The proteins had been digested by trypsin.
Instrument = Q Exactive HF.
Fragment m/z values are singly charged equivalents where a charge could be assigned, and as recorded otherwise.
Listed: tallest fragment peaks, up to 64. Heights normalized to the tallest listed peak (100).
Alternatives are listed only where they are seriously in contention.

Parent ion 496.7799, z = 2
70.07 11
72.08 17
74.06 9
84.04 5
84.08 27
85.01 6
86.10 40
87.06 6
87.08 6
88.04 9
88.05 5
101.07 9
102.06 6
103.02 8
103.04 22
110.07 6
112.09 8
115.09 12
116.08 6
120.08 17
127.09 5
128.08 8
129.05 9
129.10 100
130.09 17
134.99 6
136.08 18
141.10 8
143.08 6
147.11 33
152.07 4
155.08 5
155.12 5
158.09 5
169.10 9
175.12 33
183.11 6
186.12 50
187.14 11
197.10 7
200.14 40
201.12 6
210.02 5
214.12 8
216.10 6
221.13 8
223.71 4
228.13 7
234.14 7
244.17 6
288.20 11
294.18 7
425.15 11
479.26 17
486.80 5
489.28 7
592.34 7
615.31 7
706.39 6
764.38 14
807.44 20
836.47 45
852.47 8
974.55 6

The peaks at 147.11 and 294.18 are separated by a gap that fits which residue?
Gap of 147.07 observed, consistent with residue mass 147.07 for phenylalanine (F).

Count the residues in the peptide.
10 residues.

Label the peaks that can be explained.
{"129.10": "y1-H2O", "186.12": "b2", "86.10": "L/I immonium", "147.11": "y1", "84.08": "K-NH3 immonium", "807.44": "y8", "479.26": "y5", "130.09": "y1-NH3", "120.08": "F immonium", "169.10": "b2-NH3", "74.06": "T immonium", "294.18": "y2", "228.13": "internal LGG", "592.34": "y6", "706.39": "y7", "87.06": "N immonium"}

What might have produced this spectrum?
GKTNLGGAFK
Chance of being right: 0.99

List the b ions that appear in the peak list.
b2.

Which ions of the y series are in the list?
y1, y2, y5, y6, y7 and y8.